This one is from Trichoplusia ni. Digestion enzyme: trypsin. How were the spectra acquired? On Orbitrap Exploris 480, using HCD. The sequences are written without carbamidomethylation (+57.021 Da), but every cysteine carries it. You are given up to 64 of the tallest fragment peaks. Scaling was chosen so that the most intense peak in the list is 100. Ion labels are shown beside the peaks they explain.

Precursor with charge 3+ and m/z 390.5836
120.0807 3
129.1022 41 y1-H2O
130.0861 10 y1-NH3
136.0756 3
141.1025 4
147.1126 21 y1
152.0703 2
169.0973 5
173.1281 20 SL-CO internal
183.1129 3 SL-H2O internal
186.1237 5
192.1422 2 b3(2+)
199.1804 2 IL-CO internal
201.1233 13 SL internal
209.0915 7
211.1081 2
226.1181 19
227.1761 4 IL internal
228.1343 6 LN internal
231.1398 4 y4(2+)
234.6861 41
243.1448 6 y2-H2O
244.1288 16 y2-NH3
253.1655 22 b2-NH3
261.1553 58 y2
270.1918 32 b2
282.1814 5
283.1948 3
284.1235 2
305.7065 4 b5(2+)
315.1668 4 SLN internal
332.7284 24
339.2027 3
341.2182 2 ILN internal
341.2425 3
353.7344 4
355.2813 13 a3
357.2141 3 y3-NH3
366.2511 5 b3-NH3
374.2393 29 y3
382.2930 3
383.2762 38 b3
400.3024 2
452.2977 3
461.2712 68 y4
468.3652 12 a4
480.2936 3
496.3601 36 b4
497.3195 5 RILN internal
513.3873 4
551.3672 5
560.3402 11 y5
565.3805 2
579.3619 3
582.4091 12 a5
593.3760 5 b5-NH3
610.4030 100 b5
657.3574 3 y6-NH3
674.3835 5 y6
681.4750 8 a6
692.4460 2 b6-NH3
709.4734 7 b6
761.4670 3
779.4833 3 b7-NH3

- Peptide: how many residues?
  The peptide is 10 residues long.

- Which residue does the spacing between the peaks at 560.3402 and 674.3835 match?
  The gap equals 114.0433 and corresponds to asparagine (N), which has a residue mass of 114.0429.

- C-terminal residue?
  K, lysine.

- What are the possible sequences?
  LRILNVSLNK
Confidence in the match: 0.99

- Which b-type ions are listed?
  b2, b3, b4, b5 and b6.

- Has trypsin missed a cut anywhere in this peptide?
  It contains 1, located after R2.

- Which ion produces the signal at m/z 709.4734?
  The peak at m/z 709.4734 comes from b6, that is, the first 6 residues (LRILNV), charge 1+.